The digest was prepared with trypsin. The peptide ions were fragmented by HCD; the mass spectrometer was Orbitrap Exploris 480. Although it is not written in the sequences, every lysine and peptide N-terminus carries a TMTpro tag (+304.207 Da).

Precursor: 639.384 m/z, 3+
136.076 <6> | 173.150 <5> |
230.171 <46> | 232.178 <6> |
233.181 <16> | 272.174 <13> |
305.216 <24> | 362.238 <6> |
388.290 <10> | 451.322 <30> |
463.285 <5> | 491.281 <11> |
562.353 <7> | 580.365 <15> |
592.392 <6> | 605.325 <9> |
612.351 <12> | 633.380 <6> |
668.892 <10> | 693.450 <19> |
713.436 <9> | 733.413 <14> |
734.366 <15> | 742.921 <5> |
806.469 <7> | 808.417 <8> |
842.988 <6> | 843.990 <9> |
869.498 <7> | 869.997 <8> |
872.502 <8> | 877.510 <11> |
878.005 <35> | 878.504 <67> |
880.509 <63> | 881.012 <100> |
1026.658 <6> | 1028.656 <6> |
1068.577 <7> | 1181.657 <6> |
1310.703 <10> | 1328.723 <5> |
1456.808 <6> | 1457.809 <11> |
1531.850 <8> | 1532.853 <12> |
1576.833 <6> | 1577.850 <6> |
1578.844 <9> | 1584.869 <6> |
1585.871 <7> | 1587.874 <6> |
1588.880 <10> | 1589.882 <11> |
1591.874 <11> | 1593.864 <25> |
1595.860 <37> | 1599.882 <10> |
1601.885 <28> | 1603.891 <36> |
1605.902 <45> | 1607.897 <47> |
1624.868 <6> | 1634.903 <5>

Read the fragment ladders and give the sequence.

From precursor m/z 639.384 and charge 3+, the neutral mass comes to 1915.130 Da.

Stepping through the y ions from the C-terminus, beginning from water plus a proton (19.018):
y1 451.322: +432.304 = K(+304.21)
y2 580.365: +129.043 = E
y3 693.450: +113.085 = L/I
Whole peptide (MH+) minus the last y ion: 1222.69 = an unread stretch

b series (read from the N-terminus; start 1.007, a proton):
b1 362.238: +361.231 = G with the terminal +304.21
b2 491.281: +129.043 = E
b3 605.325: +114.044 = N
b4 734.366: +129.041 = E

Across the two ladders, b 734.366 to the complement of y 693.450: 489.33 = a gap consistent with G + K(+304.21)

What the steps support is GENE<gap 489.33>LEK; they leave the rest open. L is written for L/I.

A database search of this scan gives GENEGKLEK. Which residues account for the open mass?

489.33 = GK[TMTpro] (calculated 489.324)
Its calculated mass is 1915.120 Da, and the precursor gives 1915.130.

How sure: 99%
Fragment assignments: 451.32: y1 | 305.22: cleaved tag | 693.45: y3 | 580.37: y2 | 734.37: b4 | 733.41: b8++ | 612.35: b6++ | 491.28: b2 | 668.89: b7++ | 713.44: y7++ | 605.33: b3 | 562.35: y2-H2O | 362.24: b1 | 633.38: parent-H2O+++ | 463.29: a2